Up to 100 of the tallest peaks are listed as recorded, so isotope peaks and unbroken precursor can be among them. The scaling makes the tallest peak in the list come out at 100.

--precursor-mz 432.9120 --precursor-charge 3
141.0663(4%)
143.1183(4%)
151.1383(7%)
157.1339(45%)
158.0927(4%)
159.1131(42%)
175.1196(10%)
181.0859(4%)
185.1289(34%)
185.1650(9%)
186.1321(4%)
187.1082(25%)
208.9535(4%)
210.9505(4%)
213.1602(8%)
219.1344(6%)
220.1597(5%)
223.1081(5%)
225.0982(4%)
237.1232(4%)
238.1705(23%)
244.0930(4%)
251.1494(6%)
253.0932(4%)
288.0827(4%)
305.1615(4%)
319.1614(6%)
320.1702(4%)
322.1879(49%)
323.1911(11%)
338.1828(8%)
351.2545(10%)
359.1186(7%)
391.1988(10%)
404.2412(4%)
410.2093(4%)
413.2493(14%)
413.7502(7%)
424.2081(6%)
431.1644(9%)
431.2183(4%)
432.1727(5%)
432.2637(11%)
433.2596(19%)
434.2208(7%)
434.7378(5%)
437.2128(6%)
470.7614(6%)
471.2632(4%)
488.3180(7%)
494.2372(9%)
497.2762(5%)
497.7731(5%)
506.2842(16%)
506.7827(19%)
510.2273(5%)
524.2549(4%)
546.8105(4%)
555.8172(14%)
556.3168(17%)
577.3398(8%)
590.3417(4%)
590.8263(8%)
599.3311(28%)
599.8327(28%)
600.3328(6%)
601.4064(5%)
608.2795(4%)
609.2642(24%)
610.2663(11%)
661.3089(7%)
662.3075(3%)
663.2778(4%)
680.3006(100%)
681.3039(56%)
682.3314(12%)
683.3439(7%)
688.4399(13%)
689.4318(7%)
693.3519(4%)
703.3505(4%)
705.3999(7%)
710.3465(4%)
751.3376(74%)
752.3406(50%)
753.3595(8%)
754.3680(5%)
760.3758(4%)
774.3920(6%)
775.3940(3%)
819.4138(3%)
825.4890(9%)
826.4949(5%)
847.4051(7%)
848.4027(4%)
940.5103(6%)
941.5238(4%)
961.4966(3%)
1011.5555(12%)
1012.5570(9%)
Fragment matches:
mz,ion
151.14,y1
238.17,y2
351.25,y3
488.32,y4
601.41,y5
688.44,y6
825.49,y7
413.25,y7^2
940.51,y8
470.76,y8^2
1011.56,y9
506.28,y9^2
555.82,y10^2
599.33,y11^2
187.11,b2
220.16,y2-H2O
404.24,y7-H2O^2
497.28,y9-H2O^2
546.81,y10-H2O^2
590.83,y11-NH3^2
159.11,a2
320.17,int HSL-H2O
338.18,int HSL
413.75,y7^2 iso1
471.26,y8^2 iso1
497.77,y9-H2O^2 iso1
506.78,y9^2 iso1
556.32,y10^2 iso1
599.83,y11^2 iso1
600.33,y11^2 iso2
689.43,y6 iso1
826.49,y7 iso1
941.52,y8 iso1
1012.56,y9 iso1
Call: VSVADHSLHLSK(+4)
Confidence in the match: 99%
Formula: C56H89[2H]4N17O18; Monoisotopic mass: 1295.7136 Da; Intensity explained: 33%; Bond coverage: 11 of 11; Protein's organism: Homo sapiens; Order taken from the database: none

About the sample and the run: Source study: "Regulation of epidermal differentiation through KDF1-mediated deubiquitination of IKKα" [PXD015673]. Organism of origin: Homo sapiens. What were the spectra measured on? Q Exactive.